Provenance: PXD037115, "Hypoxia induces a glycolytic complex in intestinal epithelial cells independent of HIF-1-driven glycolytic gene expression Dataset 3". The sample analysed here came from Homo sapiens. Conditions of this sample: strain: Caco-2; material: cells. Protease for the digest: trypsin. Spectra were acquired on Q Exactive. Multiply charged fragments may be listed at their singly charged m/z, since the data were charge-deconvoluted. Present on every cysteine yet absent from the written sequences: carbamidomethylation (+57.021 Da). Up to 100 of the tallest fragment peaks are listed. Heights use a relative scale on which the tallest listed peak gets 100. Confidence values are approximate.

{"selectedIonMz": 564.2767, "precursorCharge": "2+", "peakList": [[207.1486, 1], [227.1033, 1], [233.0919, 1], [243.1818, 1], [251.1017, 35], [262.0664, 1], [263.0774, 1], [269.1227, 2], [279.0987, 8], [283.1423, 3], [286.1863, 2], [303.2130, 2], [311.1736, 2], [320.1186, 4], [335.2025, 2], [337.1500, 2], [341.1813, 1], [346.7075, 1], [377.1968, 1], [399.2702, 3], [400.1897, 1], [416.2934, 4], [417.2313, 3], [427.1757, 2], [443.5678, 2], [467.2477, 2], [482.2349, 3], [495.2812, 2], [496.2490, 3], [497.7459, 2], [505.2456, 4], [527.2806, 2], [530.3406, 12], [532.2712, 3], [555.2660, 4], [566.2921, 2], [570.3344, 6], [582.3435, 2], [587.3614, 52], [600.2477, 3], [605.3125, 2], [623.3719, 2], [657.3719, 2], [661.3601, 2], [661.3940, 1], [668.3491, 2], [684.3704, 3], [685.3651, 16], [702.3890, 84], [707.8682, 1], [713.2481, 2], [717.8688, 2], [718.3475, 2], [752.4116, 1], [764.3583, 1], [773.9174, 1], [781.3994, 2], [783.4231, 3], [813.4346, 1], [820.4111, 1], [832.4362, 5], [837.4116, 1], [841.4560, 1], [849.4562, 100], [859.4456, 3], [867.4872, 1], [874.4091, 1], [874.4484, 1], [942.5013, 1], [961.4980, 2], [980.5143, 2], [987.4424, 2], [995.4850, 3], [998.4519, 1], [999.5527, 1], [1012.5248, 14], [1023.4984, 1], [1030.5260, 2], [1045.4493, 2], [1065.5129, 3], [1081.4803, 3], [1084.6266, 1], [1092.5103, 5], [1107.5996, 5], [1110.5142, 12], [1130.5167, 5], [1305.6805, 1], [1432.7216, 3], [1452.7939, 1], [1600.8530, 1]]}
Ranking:
1) DYFDGNLKR - confident
Modifications: none
Elemental formula: C50H74N14O16
Precursor mass error: -1.7 ppm
Share of listed intensity explained: 69%
Cleavages seen: 7 of 8
Observed mass: 1126.539 Da
Specificity: one end was not made by the enzyme
Fragment assignments:
mz,ion
849.4562,y7
702.3890,y6
587.3614,y5
251.1017,a2
685.3651,y6-NH3
1012.5248,y8
530.3406,y4
279.0987,b2
570.3344,y5-NH3
832.4362,y7-NH3
555.2660,parent-H2O++
416.2934,y3
995.4850,y8-NH3
399.2702,y3-NH3
303.2130,y2
286.1863,y2-NH3